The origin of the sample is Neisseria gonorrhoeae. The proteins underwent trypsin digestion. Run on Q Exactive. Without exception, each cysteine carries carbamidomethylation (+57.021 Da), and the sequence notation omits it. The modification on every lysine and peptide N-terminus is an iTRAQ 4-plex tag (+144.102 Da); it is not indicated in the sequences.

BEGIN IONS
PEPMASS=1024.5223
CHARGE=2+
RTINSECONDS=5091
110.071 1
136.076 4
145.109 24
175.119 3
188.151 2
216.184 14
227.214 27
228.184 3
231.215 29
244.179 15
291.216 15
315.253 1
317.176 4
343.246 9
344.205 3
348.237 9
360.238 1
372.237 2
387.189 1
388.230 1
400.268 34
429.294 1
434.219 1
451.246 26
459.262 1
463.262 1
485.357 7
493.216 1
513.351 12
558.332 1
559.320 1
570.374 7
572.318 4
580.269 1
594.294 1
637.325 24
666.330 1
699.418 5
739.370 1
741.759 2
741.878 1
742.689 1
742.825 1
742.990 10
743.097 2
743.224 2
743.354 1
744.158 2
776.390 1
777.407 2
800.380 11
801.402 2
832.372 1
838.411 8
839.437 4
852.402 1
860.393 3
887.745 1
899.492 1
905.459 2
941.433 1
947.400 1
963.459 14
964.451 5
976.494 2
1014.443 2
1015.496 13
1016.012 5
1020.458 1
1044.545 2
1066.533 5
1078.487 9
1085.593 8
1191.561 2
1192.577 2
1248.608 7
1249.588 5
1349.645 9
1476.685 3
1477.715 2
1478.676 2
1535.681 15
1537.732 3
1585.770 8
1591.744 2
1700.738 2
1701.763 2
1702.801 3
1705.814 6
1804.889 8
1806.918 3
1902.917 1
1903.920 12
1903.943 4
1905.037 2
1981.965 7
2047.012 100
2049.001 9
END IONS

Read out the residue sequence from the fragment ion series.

For the precursor at m/z 1024.5223 in charge state 2+, the neutral mass is 2047.030 Da.

Take water plus a proton (19.018) as the start and read the y series from the C-terminus:
y1 291.216: +272.198 = K(+144.10)
y2 451.246: +160.030 = C(+57.02)
y3 637.325: +186.079 = W
y4 800.380: +163.055 = Y
y5 963.459: +163.079 = Y
y6 1078.487: +115.028 = D
y7 1191.561: +113.074 = L/I
y9 1349.645: +158.084 = possibly A + S, or G + T
y10 1478.676: +129.031 = E
y11 1535.681: +57.005 = G
From the last y ion to the whole peptide (MH+): 512.36 = a gap that this step does not resolve

b series, read from the N-terminus, beginning at a proton (1.007):
b1 244.179: +243.172 = V with the terminal +144.10
b2 343.246: +99.067 = V
b3 400.268: +57.022 = G
b4 513.351: +113.083 = L/I
b5 570.374: +57.023 = G
b6 699.418: +129.044 = E
b? 1085.593: +386.175 = a gap that this step does not resolve

So far the sequence reads VVGLGE(158.084 Da)LDYYWCK, with masses in place of the unread parts. Read L as L or I.

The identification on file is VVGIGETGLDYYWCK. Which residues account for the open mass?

- TG: calculated 158.069, observed 158.084
Whole peptide: calculated 2047.033 Da, measured 2047.030.

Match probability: 99%
Explained peaks: imm Y at 136.08, intact tag at 145.11, a1 at 216.18, b1 at 244.18, y1 at 291.22, a2 at 315.25, b2 at 343.25, internal-TGLD at 387.19, b3 at 400.27, y2-NH3 at 434.22, y2 at 451.25, a4 at 485.36, b4 at 513.35, b5 at 570.37, y3 at 637.33, b6 at 699.42, y4 at 800.38, y5 at 963.46, prec-NH3(2+) at 1016.01, y6 at 1078.49, b10 at 1085.59, y7 at 1191.56, y9 at 1349.65, y10 at 1478.68, y11 at 1535.68, y13 at 1705.81, y14 at 1804.89